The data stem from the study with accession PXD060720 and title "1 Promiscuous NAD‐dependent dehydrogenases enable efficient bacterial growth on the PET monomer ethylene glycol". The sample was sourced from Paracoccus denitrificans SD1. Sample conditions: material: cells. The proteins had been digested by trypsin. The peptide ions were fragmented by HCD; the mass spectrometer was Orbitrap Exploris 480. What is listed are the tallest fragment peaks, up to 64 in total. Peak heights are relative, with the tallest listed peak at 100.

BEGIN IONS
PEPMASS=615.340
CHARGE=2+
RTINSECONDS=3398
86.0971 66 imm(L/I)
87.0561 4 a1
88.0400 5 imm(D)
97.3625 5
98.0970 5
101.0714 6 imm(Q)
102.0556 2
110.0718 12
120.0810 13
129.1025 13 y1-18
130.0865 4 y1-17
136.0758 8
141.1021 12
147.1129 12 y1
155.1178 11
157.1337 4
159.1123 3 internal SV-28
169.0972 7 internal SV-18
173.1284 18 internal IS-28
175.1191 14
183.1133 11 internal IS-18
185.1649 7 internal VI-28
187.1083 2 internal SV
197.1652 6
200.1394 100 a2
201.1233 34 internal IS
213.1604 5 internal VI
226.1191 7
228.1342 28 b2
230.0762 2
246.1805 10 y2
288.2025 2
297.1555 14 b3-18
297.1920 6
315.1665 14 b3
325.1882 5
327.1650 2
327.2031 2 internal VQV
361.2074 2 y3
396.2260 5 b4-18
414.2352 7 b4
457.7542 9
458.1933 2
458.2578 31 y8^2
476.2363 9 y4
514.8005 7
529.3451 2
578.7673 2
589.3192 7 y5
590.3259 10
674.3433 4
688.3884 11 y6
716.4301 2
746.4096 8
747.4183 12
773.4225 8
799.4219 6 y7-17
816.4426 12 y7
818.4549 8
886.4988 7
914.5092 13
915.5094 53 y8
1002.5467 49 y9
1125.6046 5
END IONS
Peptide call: NISVQVIDDVK (99%)
Modified residues: none
Chemical formula: C53H92N14O19
Share of listed intensity explained: 72%
Cleavages seen: 9 of 10
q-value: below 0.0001
Protein match: Large ribosomal subunit protein uL18 (rplR, A1B043)
Residues: 38-48
Species: Paracoccus denitrificans